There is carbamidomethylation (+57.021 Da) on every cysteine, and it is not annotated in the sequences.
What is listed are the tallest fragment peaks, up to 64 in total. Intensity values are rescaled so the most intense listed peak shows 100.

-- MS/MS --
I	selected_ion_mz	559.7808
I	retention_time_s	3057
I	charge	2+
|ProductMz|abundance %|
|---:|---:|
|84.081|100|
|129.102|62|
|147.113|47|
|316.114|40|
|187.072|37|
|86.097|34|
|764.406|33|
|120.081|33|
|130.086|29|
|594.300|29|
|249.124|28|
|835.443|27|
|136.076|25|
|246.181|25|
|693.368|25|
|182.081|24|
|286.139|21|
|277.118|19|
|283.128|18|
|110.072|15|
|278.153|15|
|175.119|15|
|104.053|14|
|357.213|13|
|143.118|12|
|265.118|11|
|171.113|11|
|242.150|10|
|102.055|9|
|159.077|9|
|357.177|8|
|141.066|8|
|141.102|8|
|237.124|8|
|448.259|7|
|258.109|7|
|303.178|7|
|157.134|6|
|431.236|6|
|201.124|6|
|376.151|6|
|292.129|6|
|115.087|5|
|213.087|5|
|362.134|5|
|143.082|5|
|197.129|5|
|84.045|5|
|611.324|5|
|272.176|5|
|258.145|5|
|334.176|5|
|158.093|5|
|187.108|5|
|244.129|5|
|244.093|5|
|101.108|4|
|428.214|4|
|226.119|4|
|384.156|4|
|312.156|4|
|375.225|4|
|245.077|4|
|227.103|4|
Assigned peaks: 147.113 y1 +K; 278.153 y2 +M; 448.259 y4 +GI; 611.324 y5 +Y; 244.129 b2 +KD; 129.102 y1-H2O; 130.086 y1-NH3; 431.236 y4-NH3; 594.300 y5-NH3; 226.119 b2-H2O; 227.103 b2-NH3; 101.108 a1; 334.176 int YGI; 384.156 int YYG; 84.081 imm. K-NH3; 86.097 imm. L/I; 104.053 imm. M; 136.076 imm. Y
Proposed sequence: KDTYYGIMK - confident, 99%
PTMs: none
Monoisotopic mass: 1117.5478 Da
Cleavages seen: 5 of 8
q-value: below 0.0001
Neutral mass: 1117.547 Da
Residues the ladder does not order: K1-D2, T3-Y4, G6-I7

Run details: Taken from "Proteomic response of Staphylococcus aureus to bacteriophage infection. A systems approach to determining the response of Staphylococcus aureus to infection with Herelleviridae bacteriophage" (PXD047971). The sample material stems from Staphylococcus aureus. Recorded for this sample: strain: SA191REV (sequence type 239); material: cells; medium: LB. Protein digestion was performed with trypsin. Note that the instrument was Q Exactive HF.